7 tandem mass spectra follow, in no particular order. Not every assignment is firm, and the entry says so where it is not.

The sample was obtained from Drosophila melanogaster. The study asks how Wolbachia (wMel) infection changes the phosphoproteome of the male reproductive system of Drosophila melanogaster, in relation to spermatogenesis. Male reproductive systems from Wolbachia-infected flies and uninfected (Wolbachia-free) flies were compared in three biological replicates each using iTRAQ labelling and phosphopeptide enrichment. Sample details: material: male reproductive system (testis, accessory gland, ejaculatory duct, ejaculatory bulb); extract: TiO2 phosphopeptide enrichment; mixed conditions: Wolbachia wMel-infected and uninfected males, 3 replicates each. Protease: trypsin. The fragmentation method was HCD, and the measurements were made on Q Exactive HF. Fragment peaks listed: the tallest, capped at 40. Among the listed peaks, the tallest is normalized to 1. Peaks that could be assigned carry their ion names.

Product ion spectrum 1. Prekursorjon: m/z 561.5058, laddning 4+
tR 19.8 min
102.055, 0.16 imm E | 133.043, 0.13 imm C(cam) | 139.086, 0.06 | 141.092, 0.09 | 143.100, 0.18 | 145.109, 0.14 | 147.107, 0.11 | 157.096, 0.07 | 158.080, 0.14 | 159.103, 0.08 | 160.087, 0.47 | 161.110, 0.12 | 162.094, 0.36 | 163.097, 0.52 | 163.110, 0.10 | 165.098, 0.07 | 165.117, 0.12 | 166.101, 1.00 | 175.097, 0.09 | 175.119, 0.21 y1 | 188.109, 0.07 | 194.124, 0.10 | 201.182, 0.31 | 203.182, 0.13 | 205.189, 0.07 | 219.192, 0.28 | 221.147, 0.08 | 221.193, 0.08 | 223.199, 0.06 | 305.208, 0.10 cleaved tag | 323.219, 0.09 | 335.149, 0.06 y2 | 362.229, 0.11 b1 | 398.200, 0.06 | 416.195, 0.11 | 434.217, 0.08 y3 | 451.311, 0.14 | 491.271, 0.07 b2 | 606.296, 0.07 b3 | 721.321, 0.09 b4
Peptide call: [+304.2054]-GEDDC[+57.0215]VS[+79.9663]DK[+304.2054]DVC[+57.0215]R - 90%

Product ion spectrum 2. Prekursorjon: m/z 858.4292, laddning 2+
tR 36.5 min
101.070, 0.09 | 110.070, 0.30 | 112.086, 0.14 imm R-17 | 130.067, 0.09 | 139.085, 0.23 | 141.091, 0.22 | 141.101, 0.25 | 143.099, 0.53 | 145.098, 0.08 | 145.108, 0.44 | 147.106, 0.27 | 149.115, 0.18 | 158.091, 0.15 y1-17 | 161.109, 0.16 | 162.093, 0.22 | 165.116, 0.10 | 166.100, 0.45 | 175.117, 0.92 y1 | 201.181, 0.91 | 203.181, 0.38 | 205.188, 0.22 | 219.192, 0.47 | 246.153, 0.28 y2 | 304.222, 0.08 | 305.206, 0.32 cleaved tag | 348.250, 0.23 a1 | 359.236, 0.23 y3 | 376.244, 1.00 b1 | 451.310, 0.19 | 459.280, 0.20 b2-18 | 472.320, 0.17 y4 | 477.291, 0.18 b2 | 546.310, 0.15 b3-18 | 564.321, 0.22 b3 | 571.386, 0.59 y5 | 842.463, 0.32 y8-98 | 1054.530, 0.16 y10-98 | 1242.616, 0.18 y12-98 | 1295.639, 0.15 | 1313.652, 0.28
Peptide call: [+304.2054]-ATSPDS[+79.9663]SDVIIAR - 75%; [+304.2054]-ATSPDSS[+79.9663]DVIIAR - 20%
Localization is not certain.

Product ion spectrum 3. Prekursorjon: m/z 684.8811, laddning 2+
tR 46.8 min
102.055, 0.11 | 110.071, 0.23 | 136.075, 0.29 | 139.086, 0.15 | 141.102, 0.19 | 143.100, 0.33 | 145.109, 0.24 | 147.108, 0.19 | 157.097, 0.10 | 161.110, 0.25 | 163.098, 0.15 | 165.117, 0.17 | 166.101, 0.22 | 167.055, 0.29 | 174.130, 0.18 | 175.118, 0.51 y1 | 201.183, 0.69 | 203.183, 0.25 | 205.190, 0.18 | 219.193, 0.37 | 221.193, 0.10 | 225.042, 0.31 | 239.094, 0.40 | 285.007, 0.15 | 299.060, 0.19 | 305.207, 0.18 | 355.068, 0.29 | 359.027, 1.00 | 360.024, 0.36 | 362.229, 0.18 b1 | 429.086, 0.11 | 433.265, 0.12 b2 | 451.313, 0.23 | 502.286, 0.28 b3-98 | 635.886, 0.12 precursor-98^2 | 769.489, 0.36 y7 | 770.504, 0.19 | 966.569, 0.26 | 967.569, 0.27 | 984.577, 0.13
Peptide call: [+304.2054]-GAS[+79.9663]PGIITLR - 90%

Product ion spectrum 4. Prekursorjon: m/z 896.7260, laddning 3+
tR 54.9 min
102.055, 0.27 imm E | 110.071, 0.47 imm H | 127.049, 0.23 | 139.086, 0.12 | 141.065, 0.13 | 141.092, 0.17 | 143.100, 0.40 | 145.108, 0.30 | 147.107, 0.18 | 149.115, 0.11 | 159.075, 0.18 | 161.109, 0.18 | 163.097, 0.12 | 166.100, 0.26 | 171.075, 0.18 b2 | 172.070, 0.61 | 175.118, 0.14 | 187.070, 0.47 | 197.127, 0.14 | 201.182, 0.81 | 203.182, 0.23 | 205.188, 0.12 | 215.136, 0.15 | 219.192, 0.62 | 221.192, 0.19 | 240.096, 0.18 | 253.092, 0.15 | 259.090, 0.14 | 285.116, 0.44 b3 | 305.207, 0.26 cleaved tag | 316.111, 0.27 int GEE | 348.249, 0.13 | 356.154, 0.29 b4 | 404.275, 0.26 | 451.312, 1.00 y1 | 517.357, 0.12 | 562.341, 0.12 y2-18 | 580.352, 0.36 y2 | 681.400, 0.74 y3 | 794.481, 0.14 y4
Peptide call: [+42.0106]-AGNANS[+79.9663]DDEFHDAIGEEITEK[+304.2054] - 90%

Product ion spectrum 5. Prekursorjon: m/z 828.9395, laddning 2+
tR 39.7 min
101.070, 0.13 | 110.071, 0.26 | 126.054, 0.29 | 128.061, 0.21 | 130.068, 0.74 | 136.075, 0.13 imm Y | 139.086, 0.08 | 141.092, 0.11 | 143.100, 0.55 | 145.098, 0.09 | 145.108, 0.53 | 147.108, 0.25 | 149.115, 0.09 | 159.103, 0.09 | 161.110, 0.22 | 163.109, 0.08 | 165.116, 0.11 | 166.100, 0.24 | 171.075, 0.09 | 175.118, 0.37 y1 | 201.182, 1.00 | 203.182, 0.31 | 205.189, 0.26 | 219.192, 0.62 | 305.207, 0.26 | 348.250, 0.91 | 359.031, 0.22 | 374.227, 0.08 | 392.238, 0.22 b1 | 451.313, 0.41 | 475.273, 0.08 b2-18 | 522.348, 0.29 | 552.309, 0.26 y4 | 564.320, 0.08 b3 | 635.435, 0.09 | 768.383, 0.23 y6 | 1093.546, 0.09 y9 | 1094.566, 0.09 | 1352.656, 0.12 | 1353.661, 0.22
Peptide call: [+304.2054]-STAPLDTDTIYR - 90%

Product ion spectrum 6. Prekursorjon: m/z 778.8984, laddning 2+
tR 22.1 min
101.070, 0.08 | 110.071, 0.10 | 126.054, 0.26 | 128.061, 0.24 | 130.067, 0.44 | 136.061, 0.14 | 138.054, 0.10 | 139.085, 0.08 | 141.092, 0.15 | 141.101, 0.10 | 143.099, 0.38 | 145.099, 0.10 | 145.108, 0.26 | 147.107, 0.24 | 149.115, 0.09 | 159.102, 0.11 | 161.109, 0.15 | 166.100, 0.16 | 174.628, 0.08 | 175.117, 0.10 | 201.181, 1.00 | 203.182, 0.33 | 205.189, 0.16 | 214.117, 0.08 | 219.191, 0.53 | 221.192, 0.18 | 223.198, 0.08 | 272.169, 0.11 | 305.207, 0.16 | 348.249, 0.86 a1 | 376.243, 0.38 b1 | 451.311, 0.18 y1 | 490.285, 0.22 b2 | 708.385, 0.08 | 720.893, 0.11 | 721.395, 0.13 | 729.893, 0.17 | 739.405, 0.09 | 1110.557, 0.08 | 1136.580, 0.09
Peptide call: [+304.2054]-ANTS[+79.9663]GSGFK[+304.2054] - 40%; [+304.2054]-ANT[+79.9663]SGSGFK[+304.2054] - 30%; [+304.2054]-ANTSGS[+79.9663]GFK[+304.2054] - 15%
Localization is not certain.

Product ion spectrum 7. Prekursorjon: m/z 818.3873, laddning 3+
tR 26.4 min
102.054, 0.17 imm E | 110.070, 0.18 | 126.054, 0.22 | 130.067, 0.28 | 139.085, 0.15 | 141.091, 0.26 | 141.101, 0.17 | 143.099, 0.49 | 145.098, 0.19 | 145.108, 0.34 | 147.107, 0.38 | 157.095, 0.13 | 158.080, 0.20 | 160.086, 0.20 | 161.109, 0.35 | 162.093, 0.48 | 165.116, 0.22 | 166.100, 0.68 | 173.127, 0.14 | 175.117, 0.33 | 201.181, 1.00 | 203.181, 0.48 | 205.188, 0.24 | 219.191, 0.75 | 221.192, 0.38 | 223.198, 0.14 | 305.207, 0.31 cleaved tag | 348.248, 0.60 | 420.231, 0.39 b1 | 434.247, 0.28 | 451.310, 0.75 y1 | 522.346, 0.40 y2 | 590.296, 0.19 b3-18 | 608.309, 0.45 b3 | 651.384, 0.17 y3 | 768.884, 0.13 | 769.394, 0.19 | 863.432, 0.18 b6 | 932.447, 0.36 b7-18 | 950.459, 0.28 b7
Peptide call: [+304.2054]-DTSPSASIEGAGSS[+79.9663]GNEAK[+304.2054] - 55%; [+304.2054]-DTSPSASIEGAGS[+79.9663]SGNEAK[+304.2054] - 30%
Localization is not certain.